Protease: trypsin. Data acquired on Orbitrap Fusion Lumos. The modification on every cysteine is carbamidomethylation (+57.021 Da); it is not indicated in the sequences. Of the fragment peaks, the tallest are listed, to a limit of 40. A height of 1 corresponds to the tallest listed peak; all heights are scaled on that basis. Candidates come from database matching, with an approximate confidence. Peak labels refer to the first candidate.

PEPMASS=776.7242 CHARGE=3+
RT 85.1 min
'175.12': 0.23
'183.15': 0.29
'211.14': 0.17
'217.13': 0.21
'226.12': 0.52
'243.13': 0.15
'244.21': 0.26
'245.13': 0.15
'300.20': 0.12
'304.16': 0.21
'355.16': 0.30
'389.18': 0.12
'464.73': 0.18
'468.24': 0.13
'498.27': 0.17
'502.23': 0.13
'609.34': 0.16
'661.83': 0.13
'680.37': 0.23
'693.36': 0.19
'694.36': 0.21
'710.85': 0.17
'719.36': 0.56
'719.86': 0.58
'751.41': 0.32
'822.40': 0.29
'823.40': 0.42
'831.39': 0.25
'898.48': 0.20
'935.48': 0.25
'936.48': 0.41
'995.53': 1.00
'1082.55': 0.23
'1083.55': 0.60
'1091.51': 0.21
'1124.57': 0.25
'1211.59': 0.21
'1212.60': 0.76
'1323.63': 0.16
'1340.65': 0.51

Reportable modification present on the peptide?
Yes, oxidation on M3.

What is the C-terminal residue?
Arginine [R].

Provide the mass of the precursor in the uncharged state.
Neutral mass: 2327.151 Da; formula: (m/z − 1.00728) × 3.

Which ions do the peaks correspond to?
175.12 is y1 +R, 609.34 is y5, 680.37 is y6 +A, 751.41 is y7 +A, 898.48 is y8 +F, 995.53 is y9 +P, 498.27 is y9++, 1124.57 is y10 +E, 389.18 is b3 +LQM(ox), 831.39 is b7, 1091.51 is b9 +PY

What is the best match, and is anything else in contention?
LQM(ox)IVDDPYLEPFAATIYGR
Confidence: confident, 99%
Other contenders: none
Likely interfering peptide: LPQEFIEFLEER (2+), giving 211.14 is b2, 304.16 is y2, 468.24 is b4, 693.36 is y5, 822.40 is y6, 935.48 is y7, 1082.55 is y8, 1211.59 is y9